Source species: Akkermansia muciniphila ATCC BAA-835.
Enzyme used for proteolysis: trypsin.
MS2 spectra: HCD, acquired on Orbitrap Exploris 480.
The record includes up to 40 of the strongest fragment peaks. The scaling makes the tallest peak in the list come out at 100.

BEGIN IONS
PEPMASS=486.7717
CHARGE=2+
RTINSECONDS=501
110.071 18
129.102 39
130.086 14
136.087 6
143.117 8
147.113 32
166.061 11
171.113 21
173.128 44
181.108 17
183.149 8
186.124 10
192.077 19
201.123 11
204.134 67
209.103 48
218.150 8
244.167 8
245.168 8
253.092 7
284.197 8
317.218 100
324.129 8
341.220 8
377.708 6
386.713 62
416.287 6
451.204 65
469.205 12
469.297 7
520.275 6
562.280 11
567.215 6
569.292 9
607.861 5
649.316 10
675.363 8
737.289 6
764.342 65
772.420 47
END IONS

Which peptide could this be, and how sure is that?
TVPLDKDGK
Probability: 99%

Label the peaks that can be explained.
m/z 204.134: y2
m/z 386.713: y7++
m/z 772.420: y7
m/z 173.128: a2
m/z 129.102: y1-H2O
m/z 147.113: y1
m/z 130.086: y1-NH3
m/z 562.280: y5
m/z 201.123: b2
m/z 186.124: y2-H2O
m/z 569.292: int. PLDKD
m/z 675.363: y6
m/z 377.708: y7-H2O++

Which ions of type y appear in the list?
y1, y2, y5, y6 and y7.

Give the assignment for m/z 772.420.
The ion y7 gives the peak at m/z 772.420; it corresponds to the last 7 residues (PLDKDGK), charge 1+.

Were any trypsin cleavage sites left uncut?
The missed-cleavage count is 1, with no cut after K6.